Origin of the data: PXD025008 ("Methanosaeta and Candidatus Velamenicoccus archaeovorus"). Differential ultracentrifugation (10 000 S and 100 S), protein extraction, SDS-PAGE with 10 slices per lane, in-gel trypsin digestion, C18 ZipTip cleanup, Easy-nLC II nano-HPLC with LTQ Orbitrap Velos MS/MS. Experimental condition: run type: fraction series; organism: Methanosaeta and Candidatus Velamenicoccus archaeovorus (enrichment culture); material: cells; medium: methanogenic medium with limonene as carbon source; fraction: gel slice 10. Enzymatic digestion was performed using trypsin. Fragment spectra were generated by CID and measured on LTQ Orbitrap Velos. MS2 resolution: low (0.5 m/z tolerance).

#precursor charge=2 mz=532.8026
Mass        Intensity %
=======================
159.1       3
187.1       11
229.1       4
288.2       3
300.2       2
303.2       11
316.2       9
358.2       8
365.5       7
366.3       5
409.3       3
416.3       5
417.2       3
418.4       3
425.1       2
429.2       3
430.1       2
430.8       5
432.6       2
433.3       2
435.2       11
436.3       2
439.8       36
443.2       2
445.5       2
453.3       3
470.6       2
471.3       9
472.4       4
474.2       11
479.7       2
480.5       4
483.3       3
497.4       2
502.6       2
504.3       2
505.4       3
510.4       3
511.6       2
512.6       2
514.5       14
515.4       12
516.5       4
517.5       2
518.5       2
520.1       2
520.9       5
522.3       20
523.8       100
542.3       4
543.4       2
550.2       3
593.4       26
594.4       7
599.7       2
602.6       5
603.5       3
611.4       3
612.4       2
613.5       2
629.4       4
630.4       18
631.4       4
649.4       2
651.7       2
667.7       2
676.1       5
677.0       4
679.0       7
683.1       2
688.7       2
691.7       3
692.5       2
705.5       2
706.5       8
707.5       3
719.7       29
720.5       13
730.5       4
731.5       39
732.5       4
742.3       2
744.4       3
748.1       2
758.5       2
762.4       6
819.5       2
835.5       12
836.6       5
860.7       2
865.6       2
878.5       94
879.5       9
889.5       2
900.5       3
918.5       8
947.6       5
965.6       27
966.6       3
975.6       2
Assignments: y3+ at 303.2, y4+ at 416.3, y5+ at 515.4, y6+ at 630.4, y7+ at 731.5, y8+ at 878.5, y8++ at 439.8, y9+ at 965.6, b2+ at 187.1, b4+ at 435.2, b5+ at 550.2, b6+ at 649.4, b7+ at 762.4, b8+ at 819.5, b9+ at 918.5, y9-H2O+ at 947.6, b3-H2O+ at 316.2, b7-H2O+ at 744.4, b9-H2O+ at 900.5, a2+ at 159.1, a5+ at 522.3, p-H2O++ at 523.8, b4+ isotope at 436.3, y5+ isotope at 516.5, y7+ isotope at 732.5, y8+ isotope at 879.5, y9+ isotope at 966.6
Sequences that fit:
1. VSFTDVIGVK 0.99
Formula: C49H81N11O15
Theoretical neutral mass: 1063.5914 Da
Error: -0.7 ppm
Matched intensity: 59%
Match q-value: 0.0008
Order not shown by the fragments: none